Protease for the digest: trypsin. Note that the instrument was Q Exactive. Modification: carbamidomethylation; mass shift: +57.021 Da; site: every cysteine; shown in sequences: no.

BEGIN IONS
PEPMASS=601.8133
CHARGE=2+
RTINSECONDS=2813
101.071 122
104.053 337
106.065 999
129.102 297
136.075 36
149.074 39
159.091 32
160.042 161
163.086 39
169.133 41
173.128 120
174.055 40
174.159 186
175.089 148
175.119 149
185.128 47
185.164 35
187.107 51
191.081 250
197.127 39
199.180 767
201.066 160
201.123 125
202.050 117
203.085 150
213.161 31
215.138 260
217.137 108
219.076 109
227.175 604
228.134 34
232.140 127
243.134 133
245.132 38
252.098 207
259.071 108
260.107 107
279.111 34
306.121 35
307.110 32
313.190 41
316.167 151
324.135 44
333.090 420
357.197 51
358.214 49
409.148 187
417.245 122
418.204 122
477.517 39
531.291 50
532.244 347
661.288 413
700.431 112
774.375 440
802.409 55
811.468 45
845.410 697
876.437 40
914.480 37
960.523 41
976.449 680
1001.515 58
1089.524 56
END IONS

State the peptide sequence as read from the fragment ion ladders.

Taking the precursor at m/z 601.8133 with its charge of 2+, we get a neutral mass of 1201.612 Da.

y-ion ladder, read starting at the C-terminus, from H2O plus a proton (19.018):
y1 175.119: +156.101 = R
y2 232.140: +57.021 = G
y 418.204: +186.064 = a gap that fits W, or A + D, or E + G (order open)
y 532.244: +114.040 = N
y 661.288: +129.044 = E
y 774.375: +113.087 = L/I
y 845.410: +71.035 = A
y 976.449: +131.039 = M
y 1089.524: +113.075 = L/I
Remaining mass between the last y ion and MH+: 113.10 = L/I

From the N-terminus, the b series, with one proton (1.007) as its origin:
b2 227.175: +226.168 = perhaps L/I + L/I
b3 358.214: +131.039 = M

From these steps alone: LLMALEN[186.064 Da]GR. Leu and Ile weigh the same, so both are written L.

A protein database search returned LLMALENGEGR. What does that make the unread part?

GE accounts for the 186.064 gap (calc. 186.064).
Total: 1201.613 Da calculated, 1201.612 Da from the precursor.

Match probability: 99%
Interpreted peaks: 199.180 = a2, 845.410 = y8, 976.449 = y9, 227.175 = b2, 774.375 = y7, 661.288 = y6, 532.244 = y5, 104.053 = immonium M, 215.138 = internal LE-CO, 316.167 = internal LMA, 203.085 = internal MA, 175.119 = y1, 175.089 = internal MA-CO, 243.134 = internal LE, 232.140 = y2, 418.204 = y4, 217.137 = internal LM-CO, 1089.524 = y10, 358.214 = b3, 185.128 = internal AL, 245.132 = internal LM